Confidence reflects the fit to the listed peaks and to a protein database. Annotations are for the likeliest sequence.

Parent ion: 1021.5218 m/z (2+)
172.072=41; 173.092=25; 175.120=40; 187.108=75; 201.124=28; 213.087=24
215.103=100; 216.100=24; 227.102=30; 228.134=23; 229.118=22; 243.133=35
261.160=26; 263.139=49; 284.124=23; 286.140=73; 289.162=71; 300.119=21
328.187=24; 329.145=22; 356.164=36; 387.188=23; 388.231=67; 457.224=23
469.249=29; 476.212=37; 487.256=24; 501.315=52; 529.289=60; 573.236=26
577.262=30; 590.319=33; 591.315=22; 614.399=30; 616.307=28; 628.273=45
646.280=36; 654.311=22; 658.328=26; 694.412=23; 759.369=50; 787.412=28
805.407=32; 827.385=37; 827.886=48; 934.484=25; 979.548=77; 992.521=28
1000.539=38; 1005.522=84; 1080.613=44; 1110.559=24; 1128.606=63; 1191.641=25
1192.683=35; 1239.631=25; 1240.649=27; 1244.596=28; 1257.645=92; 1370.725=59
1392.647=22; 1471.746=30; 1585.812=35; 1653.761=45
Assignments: 215.10: b2; 1257.65: y10; 187.11: a2; 289.16: y2; 388.23: y3; 1128.61: y9; 1370.73: y11; 501.32: y4; 175.12: y1; 1000.54: y8; 1585.81: y13; 614.40: y5; 1239.63: y10-H2O; 328.19: b3; 457.22: b4; 654.31: b6-H2O
Proposed sequence: VDLENTLEQEQELLVNR 99%
PTMs: none
Molecular formula: C86H144N24O33
Theoretical neutral mass: 2041.0328 Da
Matched intensity: 33%
Observed mass: 2041.029 Da
Residues whose order the peaks leave open: V1-D2, N5-T6, E10-E12

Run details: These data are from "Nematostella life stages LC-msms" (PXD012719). The sample material stems from Nematostella vectensis. Cleaved with trypsin. Run on Q Exactive, fragmented with HCD.